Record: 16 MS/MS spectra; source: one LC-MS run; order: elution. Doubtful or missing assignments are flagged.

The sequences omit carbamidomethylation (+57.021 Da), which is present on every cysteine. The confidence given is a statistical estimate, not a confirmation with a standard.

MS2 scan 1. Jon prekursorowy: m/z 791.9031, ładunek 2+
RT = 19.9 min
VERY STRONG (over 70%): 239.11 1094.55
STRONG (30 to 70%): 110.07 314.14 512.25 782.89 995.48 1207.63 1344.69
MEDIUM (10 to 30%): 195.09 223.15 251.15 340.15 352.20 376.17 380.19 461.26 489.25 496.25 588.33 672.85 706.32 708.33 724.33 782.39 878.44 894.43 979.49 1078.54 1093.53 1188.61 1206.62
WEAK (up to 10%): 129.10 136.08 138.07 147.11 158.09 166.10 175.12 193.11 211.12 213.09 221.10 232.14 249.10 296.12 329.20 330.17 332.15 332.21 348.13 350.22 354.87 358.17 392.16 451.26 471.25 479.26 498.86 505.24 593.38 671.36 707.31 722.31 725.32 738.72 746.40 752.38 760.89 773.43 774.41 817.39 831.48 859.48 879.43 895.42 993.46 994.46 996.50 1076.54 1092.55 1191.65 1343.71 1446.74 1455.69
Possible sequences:
1. HTHIVTGLP(ox)DTYGR | 70%
Annotation: 110.07 (H immonium); 136.08 (Y immonium); 158.09 (y1-17); 175.12 (y1); 211.12 (a2); 221.10 (b2-18); 223.15 (int. HI-28); 232.14 (y2); 239.11 (b2); 251.15 (int. HI); 350.22 (int. HIV); 352.20 (int. THI); 358.17 (b3-18); 376.17 (b3); 451.26 (int. THIV); 461.26 (a4); 471.25 (b4-18); 489.25 (b4); 496.25 (y4); 588.33 (b5); 671.36 (b6-18); 672.85 (y12^2); 706.32 (y6-18); 724.33 (y6); 746.40 (b7); 782.89 (p-18^2); 831.48 (a8); 859.48 (b8); 894.43 (y8); 995.48 (y9); 1076.54 (y10-18); 1094.55 (y10); 1207.63 (y11); 1344.69 (y12)

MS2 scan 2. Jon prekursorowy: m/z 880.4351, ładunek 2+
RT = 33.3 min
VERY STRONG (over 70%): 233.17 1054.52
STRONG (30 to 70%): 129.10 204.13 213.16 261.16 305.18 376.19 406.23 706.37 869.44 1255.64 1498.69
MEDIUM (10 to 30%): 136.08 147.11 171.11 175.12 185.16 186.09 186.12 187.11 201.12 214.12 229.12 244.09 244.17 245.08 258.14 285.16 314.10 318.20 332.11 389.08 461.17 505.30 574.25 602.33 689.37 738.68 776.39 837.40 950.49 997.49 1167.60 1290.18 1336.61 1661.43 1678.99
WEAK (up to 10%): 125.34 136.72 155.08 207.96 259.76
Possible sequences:
1. FIDESLGQYSNVTTGK as its M+1 isotope | 99%
Annotation: 129.10 (y1-18); 136.08 (Y immonium); 147.11 (y1); 171.11 (int. LG); 186.09 (int. GQ); 186.12 (y2-18); 187.11 (y2-17); 201.12 (int. SL); 204.13 (y2); 214.12 (int. NV); 229.12 (int. ID); 233.17 (a2); 245.08 (int. DE); 258.14 (int. SLG); 261.16 (b2); 305.18 (y3); 314.10 (int. DES-18); 332.11 (int. DES); 376.19 (b3); 406.23 (y4); 505.30 (y5); 574.25 (b5-18); 706.37 (y7); 869.44 (y8); 997.49 (y9); 1054.52 (y10); 1167.60 (y11); 1336.61 (b12-17)

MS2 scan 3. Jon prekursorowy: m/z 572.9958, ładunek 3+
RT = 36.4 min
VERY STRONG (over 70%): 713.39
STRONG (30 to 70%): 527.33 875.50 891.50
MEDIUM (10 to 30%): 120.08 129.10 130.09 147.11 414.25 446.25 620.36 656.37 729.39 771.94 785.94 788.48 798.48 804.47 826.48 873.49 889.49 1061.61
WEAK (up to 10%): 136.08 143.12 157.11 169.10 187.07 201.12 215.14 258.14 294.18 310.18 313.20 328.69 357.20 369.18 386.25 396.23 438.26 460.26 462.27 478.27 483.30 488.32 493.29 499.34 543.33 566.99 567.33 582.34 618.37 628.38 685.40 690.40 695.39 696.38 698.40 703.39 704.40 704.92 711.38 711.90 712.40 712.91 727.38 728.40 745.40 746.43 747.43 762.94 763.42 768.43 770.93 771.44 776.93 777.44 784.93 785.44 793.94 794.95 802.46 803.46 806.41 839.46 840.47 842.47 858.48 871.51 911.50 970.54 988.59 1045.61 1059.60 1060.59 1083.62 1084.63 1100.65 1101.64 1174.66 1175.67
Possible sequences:
1. RGVTLEGISGLRP(ox)AFK | 70%
Annotation: 120.08 (F immonium); 129.10 (y1-18); 130.09 (y1-17); 147.11 (y1); 187.07 (int. EG); 201.12 (int. VT); 215.14 (int. TL); 258.14 (int. GVT); 294.18 (y2); 313.20 (b3); 328.69 (b6^2); 357.20 (b7^2); 386.25 (a4); 396.23 (b4-18); 414.25 (b4); 446.25 (y8^2); 460.26 (y4-18); 478.27 (y4); 499.34 (a5); 527.33 (b5); 566.99 (p-18^3); 567.33 (p-18^3 13C); 620.36 (b12^2); 628.38 (a6); 656.37 (b6); 685.40 (a7); 695.39 (b7-18); 703.39 (b14-18^2); 712.40 (b14^2); 713.39 (b7); 771.94 (y15-18^2); 776.93 (b15-18^2); 777.44 (b15-18^2 13C); 785.94 (b15^2); 798.48 (a8); 804.47 (y7); 826.48 (b8); 873.49 (y8-18); 891.50 (y8); 970.54 (b10); 1061.61 (y10); 1083.62 (b11); 1084.63 (b11 13C)

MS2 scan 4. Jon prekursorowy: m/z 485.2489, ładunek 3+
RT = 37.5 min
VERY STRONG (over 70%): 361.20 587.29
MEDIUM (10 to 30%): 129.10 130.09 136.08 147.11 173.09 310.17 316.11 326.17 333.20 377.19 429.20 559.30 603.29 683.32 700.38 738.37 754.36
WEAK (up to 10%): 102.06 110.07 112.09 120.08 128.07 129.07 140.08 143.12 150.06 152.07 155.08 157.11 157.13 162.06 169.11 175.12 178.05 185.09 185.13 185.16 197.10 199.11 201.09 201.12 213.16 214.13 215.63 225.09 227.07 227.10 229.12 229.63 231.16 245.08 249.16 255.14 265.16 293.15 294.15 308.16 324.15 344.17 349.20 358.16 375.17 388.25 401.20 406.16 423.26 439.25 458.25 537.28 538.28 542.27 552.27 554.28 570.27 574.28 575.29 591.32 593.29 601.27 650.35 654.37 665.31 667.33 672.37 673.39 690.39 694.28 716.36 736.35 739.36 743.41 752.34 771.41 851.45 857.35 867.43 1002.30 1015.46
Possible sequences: no confident match

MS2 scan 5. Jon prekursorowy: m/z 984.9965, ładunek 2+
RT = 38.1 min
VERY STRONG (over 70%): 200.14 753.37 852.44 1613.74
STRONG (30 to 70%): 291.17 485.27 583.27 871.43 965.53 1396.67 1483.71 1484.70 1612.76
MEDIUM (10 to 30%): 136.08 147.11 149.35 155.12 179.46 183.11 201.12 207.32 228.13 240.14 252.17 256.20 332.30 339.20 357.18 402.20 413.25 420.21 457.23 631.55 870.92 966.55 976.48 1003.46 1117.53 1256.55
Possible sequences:
1. NLKESGCDVIVGLYEGSK as its M+1 isotope | 99%
Annotation: 136.08 (Y immonium); 147.11 (y1); 200.14 (a2); 228.13 (b2); 291.17 (y3); 339.20 (b3-17); 402.20 (y4-18); 420.21 (y4); 485.27 (b4); 583.27 (y5); 753.37 (y7); 852.44 (y8); 870.92 (y16^2); 871.43 (y16^2 13C); 965.53 (y9); 1003.46 (b9); 1396.67 (y13); 1483.71 (y14); 1612.76 (y15)

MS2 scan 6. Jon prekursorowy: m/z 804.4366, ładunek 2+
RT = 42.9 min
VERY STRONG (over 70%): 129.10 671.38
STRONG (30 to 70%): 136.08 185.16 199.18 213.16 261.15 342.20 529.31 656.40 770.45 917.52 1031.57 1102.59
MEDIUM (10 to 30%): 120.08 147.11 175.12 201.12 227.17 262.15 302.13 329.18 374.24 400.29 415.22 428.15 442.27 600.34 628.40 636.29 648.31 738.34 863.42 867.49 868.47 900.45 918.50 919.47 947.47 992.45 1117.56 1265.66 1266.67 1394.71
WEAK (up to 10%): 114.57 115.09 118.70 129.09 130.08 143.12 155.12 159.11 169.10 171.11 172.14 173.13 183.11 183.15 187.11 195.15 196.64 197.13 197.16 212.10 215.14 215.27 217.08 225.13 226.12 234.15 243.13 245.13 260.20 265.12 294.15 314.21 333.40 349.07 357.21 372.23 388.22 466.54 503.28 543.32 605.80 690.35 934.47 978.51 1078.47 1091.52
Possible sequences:
1. VIEYANFVAAPISGR as its M+1 isotope | 99%
Annotation: 120.08 (F immonium); 136.08 (Y immonium); 143.12 (int. VA-28); 169.10 (int. AP); 171.11 (int. VA); 173.13 (int. IS-28); 175.12 (y1); 183.11 (int. IS-18); 185.16 (a2); 195.15 (b2-18); 201.12 (int. IS); 213.16 (b2); 215.14 (int. IE-28); 243.13 (int. IE); 314.21 (a3); 342.20 (b3); 529.31 (y5); 600.34 (y6); 671.38 (y7); 690.35 (b6); 770.45 (y8); 917.52 (y9); 919.47 (b8-17); 1031.57 (y10); 1102.59 (y11); 1265.66 (y12); 1266.67 (y12 13C); 1394.71 (y13)

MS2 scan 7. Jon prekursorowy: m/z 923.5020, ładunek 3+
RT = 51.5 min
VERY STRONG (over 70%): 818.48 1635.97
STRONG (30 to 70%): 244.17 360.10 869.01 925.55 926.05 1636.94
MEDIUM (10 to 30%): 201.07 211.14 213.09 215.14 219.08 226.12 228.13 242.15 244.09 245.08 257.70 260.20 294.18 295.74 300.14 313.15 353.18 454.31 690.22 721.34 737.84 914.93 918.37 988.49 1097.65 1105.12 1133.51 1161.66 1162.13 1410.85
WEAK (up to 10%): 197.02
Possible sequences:
1. MSVQDDEILTPQSLINTRPINAALK as its M+1 isotope | 85%
Annotation: 201.07 (b2-18); 211.14 (int. PI); 215.14 (int. LT); 219.08 (b2); 226.12 (int. PQ); 228.13 (int. VQ); 244.09 (int. QD); 245.08 (int. DE); 260.20 (y2); 300.14 (b3-18); 313.15 (int. PQS); 360.10 (int. DDE); 818.48 (y15^2); 869.01 (y16^2); 918.37 (b8); 925.55 (y17^2); 926.05 (y17^2 13C); 1097.65 (y10); 1161.66 (y21^2); 1410.85 (y13); 1635.97 (y15)

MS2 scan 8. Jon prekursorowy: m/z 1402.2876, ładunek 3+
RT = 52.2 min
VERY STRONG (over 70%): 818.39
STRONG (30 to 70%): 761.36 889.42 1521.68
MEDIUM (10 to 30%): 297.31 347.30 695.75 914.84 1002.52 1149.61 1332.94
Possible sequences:
1. SGHWDDDVNVRDFIQNNYTQYDGDEAFLAGPTEATDK as its M+1 isotope | 45%
Annotation: 761.36 (y7); 818.39 (y8); 889.42 (y9); 1002.52 (y10); 1521.68 (y15)

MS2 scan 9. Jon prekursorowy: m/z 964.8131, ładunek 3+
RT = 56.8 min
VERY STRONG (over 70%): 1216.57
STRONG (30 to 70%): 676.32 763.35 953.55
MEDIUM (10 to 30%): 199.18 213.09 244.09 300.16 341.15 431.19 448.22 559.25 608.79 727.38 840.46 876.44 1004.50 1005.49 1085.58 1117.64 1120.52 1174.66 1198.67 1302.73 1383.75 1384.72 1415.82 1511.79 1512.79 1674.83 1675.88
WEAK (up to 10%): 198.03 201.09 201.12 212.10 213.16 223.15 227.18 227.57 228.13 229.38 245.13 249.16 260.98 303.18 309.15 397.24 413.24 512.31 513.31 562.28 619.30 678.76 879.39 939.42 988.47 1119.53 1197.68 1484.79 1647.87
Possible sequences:
1. ILESFHLLPFADQYPDQLSGGMQQR as its M+2 isotope | 99%
Annotation: 199.18 (a2); 201.12 (int. LS); 213.09 (int. PD); 227.18 (b2); 244.09 (int. DQ); 245.13 (int. PF); 303.18 (y2); 341.15 (int. PDQ); 431.19 (int. PFAD); 559.25 (int. PFADQ); 562.28 (y4); 608.79 (y11^2); 619.30 (y5); 676.32 (y6); 727.38 (b6); 763.35 (y7); 840.46 (b7); 876.44 (y8); 953.55 (b8); 1004.50 (y9); 1119.53 (y10); 1120.52 (y10 13C); 1197.68 (b10); 1216.57 (y11); 1383.75 (b12); 1511.79 (b13); 1512.79 (b13 13C)

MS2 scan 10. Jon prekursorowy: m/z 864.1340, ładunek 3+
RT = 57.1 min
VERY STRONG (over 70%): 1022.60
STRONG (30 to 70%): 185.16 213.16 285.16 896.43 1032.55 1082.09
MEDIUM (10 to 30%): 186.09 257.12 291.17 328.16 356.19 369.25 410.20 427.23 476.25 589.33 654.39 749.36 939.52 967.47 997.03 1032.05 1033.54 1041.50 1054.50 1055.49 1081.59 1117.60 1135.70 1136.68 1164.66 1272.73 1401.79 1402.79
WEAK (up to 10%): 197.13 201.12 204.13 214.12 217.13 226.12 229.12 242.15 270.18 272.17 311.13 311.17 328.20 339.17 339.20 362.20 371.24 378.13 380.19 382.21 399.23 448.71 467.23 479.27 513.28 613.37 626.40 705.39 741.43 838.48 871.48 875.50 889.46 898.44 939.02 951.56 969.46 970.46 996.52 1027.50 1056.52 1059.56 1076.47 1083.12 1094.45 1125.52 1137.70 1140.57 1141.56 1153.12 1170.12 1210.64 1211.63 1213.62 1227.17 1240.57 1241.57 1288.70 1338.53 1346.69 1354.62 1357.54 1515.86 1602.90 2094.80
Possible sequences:
1. AVNAAVADGAFSIEHLPAIQLEVPR as its M+2 isotope | 99%
Annotation: 242.15 (int. AAV); 257.12 (int. NAA); 272.17 (y2); 285.16 (b3); 328.20 (a4); 339.17 (b4-17); 356.19 (b4); 371.24 (y3); 380.19 (int. IEH); 399.23 (a5); 410.20 (b5-17); 427.23 (b5); 467.23 (int. SIEH); 613.37 (y5); 741.43 (y6); 939.02 (y17^2); 939.52 (y17^2 13C); 970.46 (b11-17); 996.52 (y18^2); 997.03 (y18^2 13C); 1022.60 (y9); 1032.05 (y19^2); 1032.55 (y19^2 13C); 1056.52 (b12-18); 1081.59 (y20^2); 1082.09 (y20^2 13C); 1135.70 (y10); 1272.73 (y11); 1401.79 (y12); 1402.79 (y12 13C)

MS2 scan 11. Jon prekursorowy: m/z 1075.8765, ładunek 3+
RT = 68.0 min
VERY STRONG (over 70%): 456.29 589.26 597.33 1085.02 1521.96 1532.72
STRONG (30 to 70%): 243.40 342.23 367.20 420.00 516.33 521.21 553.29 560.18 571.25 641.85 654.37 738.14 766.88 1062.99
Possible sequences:
1. IAGTDMIIALTPYGKFPMQM(ox)DTFISVGYK as its M+1 isotope | 40%
2. IAGTDMIIALTPYGKFPM(ox)QMDTFISVGYK as its M+1 isotope | 15%
These differ only in where the modification sits.
Annotation for the leading candidate: 367.20 (y3); 553.29 (y5); 571.25 (b6-18); 589.26 (b6); 1062.99 (y18^2); 1532.72 (y13)

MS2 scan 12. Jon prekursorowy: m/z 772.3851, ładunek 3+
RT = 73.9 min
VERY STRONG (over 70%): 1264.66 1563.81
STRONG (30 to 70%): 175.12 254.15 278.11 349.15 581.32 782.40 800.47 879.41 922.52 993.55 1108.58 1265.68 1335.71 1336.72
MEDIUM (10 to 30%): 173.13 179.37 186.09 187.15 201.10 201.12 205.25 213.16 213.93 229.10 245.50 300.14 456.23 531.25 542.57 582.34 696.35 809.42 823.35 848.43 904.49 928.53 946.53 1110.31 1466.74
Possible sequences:
1. ASIYNAMPMAGVDALIDFMKR as its M+1 isotope | 95%
Annotation: 173.13 (int. SI-28); 175.12 (y1); 186.09 (int. NA); 201.10 (int. MP-28); 201.12 (int. SI); 229.10 (int. MP); 254.15 (b3-18); 278.11 (int. YN); 300.14 (int. AMP); 349.15 (int. YNA); 531.25 (b5-18); 581.32 (y4); 696.35 (y5); 782.40 (y14^2); 809.42 (y6); 922.52 (y7); 993.55 (y8); 1108.58 (y9); 1264.66 (y11); 1335.71 (y12); 1336.72 (y12 13C); 1466.74 (y13); 1563.81 (y14)

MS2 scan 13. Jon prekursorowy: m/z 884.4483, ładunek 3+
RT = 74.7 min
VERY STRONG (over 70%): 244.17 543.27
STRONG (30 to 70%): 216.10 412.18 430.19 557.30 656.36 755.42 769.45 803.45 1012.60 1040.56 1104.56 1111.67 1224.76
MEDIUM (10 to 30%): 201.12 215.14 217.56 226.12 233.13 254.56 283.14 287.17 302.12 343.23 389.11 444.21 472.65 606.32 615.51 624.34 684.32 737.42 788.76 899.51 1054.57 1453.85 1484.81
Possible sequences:
1. LGPQLDLFFLDDTAP(ox)GMPYWLPK as its M+1 isotope | 35%
2. LGPQLDLFFLDDTAPGM(ox)PYWLPK as its M+1 isotope | 25%
These differ only in where the modification sits.
Annotation for the leading candidate: 244.17 (y2); 283.14 (int. GPQ); 302.12 (int. P(ox)GM); 606.32 (b6-18); 624.34 (b6); 737.42 (b7); 803.45 (y6); 1104.56 (y9)

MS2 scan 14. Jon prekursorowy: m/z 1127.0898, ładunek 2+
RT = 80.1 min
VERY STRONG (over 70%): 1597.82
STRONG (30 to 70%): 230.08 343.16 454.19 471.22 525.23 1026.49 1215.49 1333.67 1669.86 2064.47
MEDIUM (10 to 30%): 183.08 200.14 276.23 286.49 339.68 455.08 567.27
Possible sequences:
1. DNLGAIAPFFGELNDLTLFGK as its M+1 isotope | 60%
Annotation: 230.08 (b2); 343.16 (b3); 454.19 (b5-17); 471.22 (b5); 567.27 (b6-17); 1597.82 (y14)

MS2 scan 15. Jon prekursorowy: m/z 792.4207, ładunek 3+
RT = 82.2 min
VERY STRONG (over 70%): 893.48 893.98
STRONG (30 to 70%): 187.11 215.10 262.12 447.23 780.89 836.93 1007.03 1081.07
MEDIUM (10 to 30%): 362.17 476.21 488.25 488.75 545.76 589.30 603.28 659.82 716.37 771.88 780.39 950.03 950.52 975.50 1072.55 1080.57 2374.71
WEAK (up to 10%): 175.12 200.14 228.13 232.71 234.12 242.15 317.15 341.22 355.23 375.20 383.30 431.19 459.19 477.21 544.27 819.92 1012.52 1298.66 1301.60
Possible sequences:
1. DVFNILLQILDDGRVTDSQGR as its M+1 isotope | 99%
Annotation: 175.12 (y1); 187.11 (a2); 200.14 (int. NI-28); 215.10 (b2); 228.13 (int. NI); 234.12 (int. FN-28); 242.15 (int. LQ); 262.12 (int. FN); 341.22 (int. NIL); 362.17 (b3); 375.20 (int. FNI); 447.23 (y4); 459.19 (b4-17); 476.21 (b4); 488.25 (y9^2); 545.76 (y10^2); 589.30 (b5); 603.28 (y11^2); 659.82 (y12^2); 716.37 (y13^2); 771.88 (y14-17^2); 780.39 (y14^2); 780.89 (y14^2 13C); 836.93 (y15^2); 893.48 (y16^2); 893.98 (y16^2 13C); 950.03 (y17^2); 975.50 (y9); 1007.03 (y18^2); 1080.57 (y19^2); 1081.07 (y19^2 13C); 1301.60 (y12-17)

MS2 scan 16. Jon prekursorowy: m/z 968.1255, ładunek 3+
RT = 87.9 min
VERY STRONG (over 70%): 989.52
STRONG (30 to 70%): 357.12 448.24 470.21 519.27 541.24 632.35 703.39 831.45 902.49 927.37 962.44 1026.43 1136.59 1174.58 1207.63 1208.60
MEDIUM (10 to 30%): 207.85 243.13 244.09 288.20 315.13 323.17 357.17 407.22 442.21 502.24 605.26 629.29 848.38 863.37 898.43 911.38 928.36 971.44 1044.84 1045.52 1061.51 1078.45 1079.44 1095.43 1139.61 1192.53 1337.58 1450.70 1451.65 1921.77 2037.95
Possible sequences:
1. TGLSMDDM(ox)DLIELNEAFSAQALACIR as its M+2 isotope | 70%
2. TGLSM(ox)DDMDLIELNEAFSAQALACIR as its M+2 isotope | 25%
These differ only in where the modification sits.
Annotation for the leading candidate: 243.13 (int. IE); 244.09 (int. NE); 288.20 (y2); 315.13 (int. NEA); 357.17 (int. ELN); 448.24 (y3); 502.24 (y4-17); 519.27 (y4); 605.26 (b6); 632.35 (y5); 703.39 (y6); 831.45 (y7); 902.49 (y8); 989.52 (y9); 1095.43 (b10); 1136.59 (y10); 1207.63 (y11); 1337.58 (b12); 1450.70 (y13)

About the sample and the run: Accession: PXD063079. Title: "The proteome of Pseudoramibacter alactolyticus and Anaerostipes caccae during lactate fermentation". The study's record names Anaerostipes caccae and Pseudoramibacter alactolyticus. Mid-exponential cell pellets lysed by bead beating in deoxycholate/B-PER, TCA precipitation, reduction/alkylation, trypsin digestion, C18 tip cleanup; label-free nanoLC-MS/MS on Q Exactive, C18, positive mode, Top10 DDA. The sample: material: cells; time: mid-exponential phase. Protease: trypsin. For these measurements the instrument was Q Exactive and fragmentation was done by HCD.